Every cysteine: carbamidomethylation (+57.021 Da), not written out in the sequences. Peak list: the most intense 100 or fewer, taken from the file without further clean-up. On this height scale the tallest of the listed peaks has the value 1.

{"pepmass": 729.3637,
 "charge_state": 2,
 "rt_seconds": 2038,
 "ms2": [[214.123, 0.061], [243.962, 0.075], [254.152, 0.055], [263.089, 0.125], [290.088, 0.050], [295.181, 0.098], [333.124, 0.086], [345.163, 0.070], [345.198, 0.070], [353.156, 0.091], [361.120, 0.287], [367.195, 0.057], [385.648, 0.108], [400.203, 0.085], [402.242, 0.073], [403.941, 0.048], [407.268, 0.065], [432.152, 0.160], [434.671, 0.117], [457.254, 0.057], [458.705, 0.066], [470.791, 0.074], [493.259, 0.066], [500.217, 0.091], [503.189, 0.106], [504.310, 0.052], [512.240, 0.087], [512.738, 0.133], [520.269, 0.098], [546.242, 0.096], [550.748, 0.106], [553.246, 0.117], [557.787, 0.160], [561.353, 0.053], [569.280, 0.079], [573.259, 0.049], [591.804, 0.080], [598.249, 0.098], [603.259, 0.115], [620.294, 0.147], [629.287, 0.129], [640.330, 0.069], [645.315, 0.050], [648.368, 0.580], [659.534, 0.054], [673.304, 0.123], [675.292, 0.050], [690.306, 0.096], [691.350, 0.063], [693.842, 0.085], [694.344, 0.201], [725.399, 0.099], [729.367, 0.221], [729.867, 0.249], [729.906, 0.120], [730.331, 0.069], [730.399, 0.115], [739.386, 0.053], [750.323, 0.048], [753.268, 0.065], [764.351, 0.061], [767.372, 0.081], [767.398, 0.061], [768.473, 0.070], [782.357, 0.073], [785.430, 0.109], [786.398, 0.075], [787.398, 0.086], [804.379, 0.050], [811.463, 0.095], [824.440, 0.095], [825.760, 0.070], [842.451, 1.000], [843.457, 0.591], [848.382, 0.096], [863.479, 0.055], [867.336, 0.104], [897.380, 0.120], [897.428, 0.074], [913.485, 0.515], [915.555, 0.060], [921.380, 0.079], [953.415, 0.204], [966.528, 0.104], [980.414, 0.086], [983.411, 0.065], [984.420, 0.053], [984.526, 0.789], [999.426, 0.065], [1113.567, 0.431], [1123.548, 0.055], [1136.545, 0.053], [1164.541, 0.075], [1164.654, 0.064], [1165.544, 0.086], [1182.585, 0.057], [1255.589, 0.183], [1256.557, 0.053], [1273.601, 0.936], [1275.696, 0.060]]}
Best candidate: ALCEAAGHSGPLFK [very high, 99%]
Modifications: only the fixed ones
Elemental formula: C64H100N18O19S
Explained intensity: 54%
Cleavages seen: 12 of 13
Measured neutral mass: 1456.713 Da
Order not shown by the fragments: F13-K14
Assigned peaks:
  345.16 b3
  353.16 int(AGHS)
  361.12 int(CEA)
  407.27 y3
  432.15 int(CEAA)
  457.25 y9²⁺
  504.31 y4
  648.37 y6
  673.30 b7
  693.84 y13²⁺
  729.37 precursor²⁺
  729.87 precursor²⁺ iso1
  785.43 y7
  824.44 y8-H2O
  842.45 y8
  843.46 y8 iso1
  897.38 b9
  913.49 y9
  966.53 y10-H2O
  984.53 y10
  1113.57 y11
  1136.55 a12
  1164.54 b12
  1165.54 b12 iso1
  1255.59 y12-H2O
  1256.56 y12-NH3
  1273.60 y12

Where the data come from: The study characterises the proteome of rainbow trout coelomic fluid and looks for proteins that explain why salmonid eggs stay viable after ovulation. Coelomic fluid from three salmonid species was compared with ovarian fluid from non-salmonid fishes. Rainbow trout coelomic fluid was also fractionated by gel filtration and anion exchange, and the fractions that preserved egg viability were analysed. Protease: trypsin. The experiment used timsTOF Pro as its mass spectrometer.